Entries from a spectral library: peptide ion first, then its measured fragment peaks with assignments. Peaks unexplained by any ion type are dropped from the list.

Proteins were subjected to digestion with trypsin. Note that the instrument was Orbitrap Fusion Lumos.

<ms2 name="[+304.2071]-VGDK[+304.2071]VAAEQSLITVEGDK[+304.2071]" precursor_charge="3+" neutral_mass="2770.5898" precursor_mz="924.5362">
<mzs>305.214 404.282 451.319 504.821 554.354 566.347 576.329 589.872 623.367 625.390 689.912 734.398 752.411 753.939 788.451 797.458 844.990 851.477 853.997 910.542 952.062 1065.610 1178.695 1249.773</mzs>
<intensities>191 143 652 129 276 196 273 365 677 243 417 166 764 532 282 999 590 371 933 512 358 270 128 124</intensities>
<assignment>"intact tag" "b1" "y1" "b4++" "b5++" "y2" "b3" "b6++" "y3" "b7++" "b8++" "y4-H2O" "y4" "b9++" "b10-H2O++" "b10++" "b11-H2O++" "y5" "b11++" "b12++" "b13-H2O++" "y7" "y8" "b7"</assignment>
</ms2>
Posterior probability: 0.99